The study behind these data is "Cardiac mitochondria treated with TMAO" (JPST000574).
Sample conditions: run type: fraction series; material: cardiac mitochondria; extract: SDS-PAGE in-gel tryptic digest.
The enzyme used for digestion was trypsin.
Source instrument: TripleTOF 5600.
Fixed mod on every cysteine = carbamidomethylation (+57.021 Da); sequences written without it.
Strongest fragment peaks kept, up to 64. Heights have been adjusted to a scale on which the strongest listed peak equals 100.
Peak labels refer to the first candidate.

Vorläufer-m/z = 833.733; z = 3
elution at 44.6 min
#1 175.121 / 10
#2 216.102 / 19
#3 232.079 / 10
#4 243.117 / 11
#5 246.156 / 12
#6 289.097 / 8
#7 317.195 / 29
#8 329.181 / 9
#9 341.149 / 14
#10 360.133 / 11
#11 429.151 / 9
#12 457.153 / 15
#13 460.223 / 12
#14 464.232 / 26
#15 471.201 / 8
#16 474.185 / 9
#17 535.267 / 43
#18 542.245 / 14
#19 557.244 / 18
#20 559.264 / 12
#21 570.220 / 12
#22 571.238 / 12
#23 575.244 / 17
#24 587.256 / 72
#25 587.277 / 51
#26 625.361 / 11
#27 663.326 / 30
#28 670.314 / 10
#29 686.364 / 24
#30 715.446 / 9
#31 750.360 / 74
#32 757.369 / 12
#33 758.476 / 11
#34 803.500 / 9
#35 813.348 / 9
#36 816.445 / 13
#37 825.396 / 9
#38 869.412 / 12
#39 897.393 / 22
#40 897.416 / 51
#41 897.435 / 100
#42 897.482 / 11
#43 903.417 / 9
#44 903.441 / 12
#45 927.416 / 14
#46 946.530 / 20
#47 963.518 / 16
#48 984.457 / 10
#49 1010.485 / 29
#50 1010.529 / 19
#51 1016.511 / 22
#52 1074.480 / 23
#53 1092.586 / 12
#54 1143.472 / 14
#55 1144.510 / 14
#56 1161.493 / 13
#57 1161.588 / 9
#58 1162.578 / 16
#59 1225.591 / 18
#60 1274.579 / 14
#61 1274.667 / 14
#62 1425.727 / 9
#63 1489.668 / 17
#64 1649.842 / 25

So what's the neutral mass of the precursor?
A neutral mass of 2498.177 Da follows from (m/z − 1.00728) × 3.

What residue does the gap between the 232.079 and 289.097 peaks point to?
Taking the difference yields 57.018, in agreement with glycine (G), residue mass 57.021.

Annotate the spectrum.
* 175.12 = y1
* 246.16 = y2
* 317.20 = y3
* 464.23 = y4
* 535.27 = y5
* 663.33 = y6
* 750.36 = y7
* 897.42 = y8
* 1010.53 = y9
* 1225.59 = y11
* 1425.73 = y13
* 232.08 = b2
* 289.10 = b3
* 360.13 = b4
* 474.19 = b5
* 587.26 = b6
* 813.35 = b8
* 927.42 = b9
* 1074.48 = b10
* 1161.49 = b11
* 1274.58 = b12
* 1489.67 = b14
* 686.36 = y7-CH4SO
* 457.15 = b5-NH3
* 1143.47 = b11-H2O
* 559.26 = a6
* 329.18 = ISQ internal
* 341.15 = PEN internal
* 575.24 = PENFS internal

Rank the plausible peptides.
ACGANLPENFSISQIFSQAM[+15.9949]AAR 99%

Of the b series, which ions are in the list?
b2, b3, b4, b5, b6, b8, b9, b10, b11, b12 and b14.

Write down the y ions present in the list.
y1, y2, y3, y4, y5, y6, y7, y8, y9, y11 and y13.